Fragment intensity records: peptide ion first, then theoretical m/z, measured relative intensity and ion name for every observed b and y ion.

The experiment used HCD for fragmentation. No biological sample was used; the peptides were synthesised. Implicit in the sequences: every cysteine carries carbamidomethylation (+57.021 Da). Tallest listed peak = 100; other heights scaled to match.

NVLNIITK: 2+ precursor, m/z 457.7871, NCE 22
147.113 2 y1
214.119 31 b2
248.160 4 y2
327.203 4 b3
351.231 1 y6(2+)
361.245 3 y3
400.766 3 y7(2+)
474.329 2 y4
554.330 1 b5
588.372 14 y5
667.414 1 b6
701.456 100 y6
768.461 1 b7
800.524 2 y7

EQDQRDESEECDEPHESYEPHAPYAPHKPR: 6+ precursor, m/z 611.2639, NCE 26
175.119 2 y1
258.108 10 b2
269.166 2 y4(2+)
272.172 7 y2
317.693 13 y5(2+)
391.881 6 y10(3+)
400.267 9 y3
424.232 100 y11(3+)
451.186 3 b7(2+)
467.246 3 y12(3+)
483.269 47 y8(2+)
494.702 2 b8(2+)
518.788 27 y9(2+)
537.326 4 y4
550.611 5 y14(3+)
559.223 2 b9(2+)
587.317 3 y10(2+)
593.625 6 y15(3+)
634.378 9 y5
635.844 19 y11(2+)
671.662 36 y17(3+)
714.677 3 y18(3+)
753.019 13 y19(3+)
806.362 13 y20(3+)
849.377 14 y21(3+)
889.934 2 y15(2+)
965.532 9 y8

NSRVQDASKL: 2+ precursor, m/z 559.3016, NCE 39
132.102 9 y1
202.082 2 b2
260.197 17 y2
347.229 4 y3
350.672 5 b6(2+)
358.183 8 b3
418.266 4 y4
457.252 5 b4
493.754 2 b9(2+)
585.310 11 b5
700.337 100 b6
771.374 38 b7
858.406 47 b8
986.501 4 b9

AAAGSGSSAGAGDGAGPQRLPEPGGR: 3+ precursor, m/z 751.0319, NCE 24
143.081 29 b2
175.119 1 y1
214.119 19 b3
271.140 15 b4
358.172 16 b5
386.215 13 y4
415.194 7 b6
441.251 5 y8(2+)
502.226 7 b7
553.807 3 y10(2+)
582.318 9 y11(2+)
589.258 6 b8
612.310 7 y6
617.836 2 y12(2+)
646.347 37 y13(2+)
660.295 9 b9
703.860 4 y14(2+)
717.316 2 b10
725.394 1 y7
732.371 38 y15(2+)
763.851 1 b19(2+)
767.890 20 y16(2+)
788.353 3 b11
796.400 100 y17(2+)
820.393 3 b20(2+)
831.919 56 y18(2+)
875.435 69 y19(2+)
918.951 41 y20(2+)
933.440 4 b22(2+)
947.462 77 y21(2+)
960.402 2 b13
981.967 3 b23(2+)
990.978 36 y22(2+)
1010.478 5 b24(2+)
1019.488 48 y23(2+)
1055.007 26 y24(2+)

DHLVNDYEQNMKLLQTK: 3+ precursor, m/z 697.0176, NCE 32
147.113 9 y1
248.160 20 y2
253.093 100 b2
290.148 1 b5(2+)
347.661 1 b6(2+)
365.745 1 y6(2+)
366.177 51 b3
376.219 10 y3
429.193 1 b7(2+)
431.265 1 y7(2+)
465.246 13 b4
488.286 2 y8(2+)
489.303 13 y4
493.714 1 b8(2+)
552.316 4 y9(2+)
557.744 1 b9(2+)
579.289 6 b5
602.387 15 y5
614.765 2 b10(2+)
616.837 2 y10(2+)
694.315 19 b6
698.369 9 y11(2+)
730.482 12 y6
755.882 5 y12(2+)
800.875 4 b13(2+)
812.904 18 y13(2+)
857.379 9 b7
861.523 8 y7
862.438 19 y14(2+)
918.980 14 y15(2+)
921.446 1 b15(2+)
975.566 10 y8
986.421 8 b8
1103.624 6 y9
1114.480 3 b9
1228.523 2 b10
1232.667 5 y10
1359.563 2 b11
1395.730 1 y11
1510.757 1 y12

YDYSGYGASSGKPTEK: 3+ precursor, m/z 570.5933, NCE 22
147.113 7 y1
279.098 67 b2
442.161 7 b3
474.256 6 y4
481.251 7 y10(2+)
529.193 5 b4
562.783 27 y11(2+)
591.293 37 y12(2+)
634.810 63 y13(2+)
716.341 100 y14(2+)
773.855 32 y15(2+)
833.436 7 y8
961.495 6 y10